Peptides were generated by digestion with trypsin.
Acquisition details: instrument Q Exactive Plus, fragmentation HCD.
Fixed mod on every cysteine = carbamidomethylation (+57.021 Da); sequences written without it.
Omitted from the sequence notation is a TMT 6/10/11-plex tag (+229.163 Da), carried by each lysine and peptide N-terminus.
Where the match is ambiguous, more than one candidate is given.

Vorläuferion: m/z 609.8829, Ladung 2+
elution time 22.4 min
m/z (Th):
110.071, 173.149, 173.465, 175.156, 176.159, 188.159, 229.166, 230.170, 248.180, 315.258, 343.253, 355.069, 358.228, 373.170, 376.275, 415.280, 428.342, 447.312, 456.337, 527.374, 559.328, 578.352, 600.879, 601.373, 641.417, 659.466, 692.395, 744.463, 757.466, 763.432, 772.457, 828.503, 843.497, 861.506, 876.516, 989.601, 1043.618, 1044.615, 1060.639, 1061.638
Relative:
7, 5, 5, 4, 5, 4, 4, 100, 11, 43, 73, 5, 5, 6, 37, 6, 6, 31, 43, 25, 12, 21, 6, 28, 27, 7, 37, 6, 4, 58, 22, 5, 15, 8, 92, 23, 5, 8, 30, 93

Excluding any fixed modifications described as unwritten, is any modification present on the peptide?
No.

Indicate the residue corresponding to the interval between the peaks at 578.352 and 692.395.
The match is asparagine (N): gap 114.043, residue mass 114.043.

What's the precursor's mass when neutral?
Neutral mass = 2 × (m/z − 1.00728) = 1217.751 Da.

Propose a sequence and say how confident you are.
ILANMAK - 99%

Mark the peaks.
230.170 (intact tag), 315.258 (a1), 343.253 (b1), 376.275 (y1), 428.342 (a2), 447.312 (y2), 456.337 (b2), 527.374 (b3), 578.352 (y3), 600.879 (parent-H2O²⁺), 601.373 (parent-NH3²⁺), 641.417 (b4), 692.395 (y4), 744.463 (a5), 763.432 (y5), 772.457 (b5), 843.497 (b6), 876.516 (y6)

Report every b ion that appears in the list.
b1, b2, b3, b4, b5 and b6.

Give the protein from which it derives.
Mitochondrial carrier protein (CTHT_0007260, G0RYM9, Chaetomium thermophilum), residues 257 to 263.

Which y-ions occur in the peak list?
y1, y2, y3, y4, y5 and y6.

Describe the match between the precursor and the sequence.
Against the calculated m/z of 609.8859, the error is -4.8 ppm.